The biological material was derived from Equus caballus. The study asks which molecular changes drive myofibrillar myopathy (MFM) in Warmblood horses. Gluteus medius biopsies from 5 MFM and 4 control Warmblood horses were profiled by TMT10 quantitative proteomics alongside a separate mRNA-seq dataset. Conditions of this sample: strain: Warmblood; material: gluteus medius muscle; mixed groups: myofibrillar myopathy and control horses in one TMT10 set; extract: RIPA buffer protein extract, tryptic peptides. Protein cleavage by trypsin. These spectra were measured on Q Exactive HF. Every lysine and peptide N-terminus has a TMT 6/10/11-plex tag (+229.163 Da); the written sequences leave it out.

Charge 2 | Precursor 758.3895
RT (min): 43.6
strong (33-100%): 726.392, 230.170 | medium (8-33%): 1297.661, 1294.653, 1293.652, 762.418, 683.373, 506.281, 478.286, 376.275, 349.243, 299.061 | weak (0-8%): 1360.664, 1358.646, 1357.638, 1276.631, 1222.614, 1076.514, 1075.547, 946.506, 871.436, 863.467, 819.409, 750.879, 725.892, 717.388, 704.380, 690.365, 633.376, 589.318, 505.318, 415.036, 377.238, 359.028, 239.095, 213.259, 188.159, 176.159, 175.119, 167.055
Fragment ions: 726.392 precursor-CH4SO++; 230.170 tag ion; 376.275 y1; 349.243 a1; 506.281 b2; 478.286 a2; 762.418 y4; 377.238 b1; 633.376 y3; 946.506 y6-CH4SO; 819.409 b5-CH4SO; 589.318 b3-CH4SO; 1075.547 y7-CH4SO; 505.318 y2; 863.467 y5; 1076.514 b7-CH4SO; 690.365 b4-CH4SO
Plausible peptides:
#1 FEM[+15.9949]TEQEK [99%]
Mods: oxidation on M3 | Elemental formula: C60[13C]8H108N12[15N]2O22S | Backbone bonds with an ion: 7 of 7 | Measured neutral mass: 1514.764 Da | Order taken from the database: none